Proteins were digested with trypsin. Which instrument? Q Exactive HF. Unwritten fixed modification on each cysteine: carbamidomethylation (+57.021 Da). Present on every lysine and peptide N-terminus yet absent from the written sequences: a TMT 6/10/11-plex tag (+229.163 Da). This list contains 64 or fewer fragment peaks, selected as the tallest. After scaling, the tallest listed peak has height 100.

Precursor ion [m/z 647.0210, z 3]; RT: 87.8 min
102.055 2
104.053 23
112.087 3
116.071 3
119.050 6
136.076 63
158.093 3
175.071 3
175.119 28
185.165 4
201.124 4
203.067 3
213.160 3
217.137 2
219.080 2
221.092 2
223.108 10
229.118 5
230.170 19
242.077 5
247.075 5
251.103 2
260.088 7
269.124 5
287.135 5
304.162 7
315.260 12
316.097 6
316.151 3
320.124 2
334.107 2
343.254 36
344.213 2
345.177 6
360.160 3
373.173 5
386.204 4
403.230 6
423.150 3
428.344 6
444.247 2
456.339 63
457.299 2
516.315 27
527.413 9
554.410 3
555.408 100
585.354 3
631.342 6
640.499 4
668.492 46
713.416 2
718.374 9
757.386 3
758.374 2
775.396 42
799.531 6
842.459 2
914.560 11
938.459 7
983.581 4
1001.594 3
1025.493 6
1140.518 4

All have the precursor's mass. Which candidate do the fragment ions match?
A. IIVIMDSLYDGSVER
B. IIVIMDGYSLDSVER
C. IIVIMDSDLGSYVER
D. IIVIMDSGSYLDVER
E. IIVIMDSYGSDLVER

Candidate E.

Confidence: 99%
Peak identities:
y1 +R 175.119
y2 +E 304.162
y3 +V 403.230
y4 +L 516.315
y5 +D 631.342
y6 +S 718.374
y7 +G 775.396
y8 +Y 938.459
y9 +S 1025.493
y10 +D 1140.518
b1 +I 343.254
b2 +I 456.339
b3 +V 555.408
b4 +I 668.492
b5 +M 799.531
b6 +D 914.560
b7 +S 1001.594
y1-NH3 158.093
y2-NH3 287.135
y3-NH3 386.204
y7-H2O 757.386
y7-NH3 758.374
b7-H2O 983.581
a1 315.260
a2 428.344
a3 527.413
a4 640.499
int(DS-CO) 175.071
int(IV-CO) 185.165
int(DL-CO) 201.124
int(DS) 203.067
int(IV) 213.160
int(MD-CO) 219.080
int(YG) 221.092
int(SY-CO) 223.108
int(DL) 229.118
int(GSD-H2O) 242.077
int(MD) 247.075
int(SY) 251.103
int(GSD) 260.088
int(MDS-H2O) 316.097
int(SDL) 316.151
int(MDS) 334.107
int(IMD) 360.160
int(GSDL) 373.173
int(DSYG) 423.150
immonium E 102.055
immonium M 104.053
immonium R-NH3 112.087
immonium Y 136.076
whole tag 230.170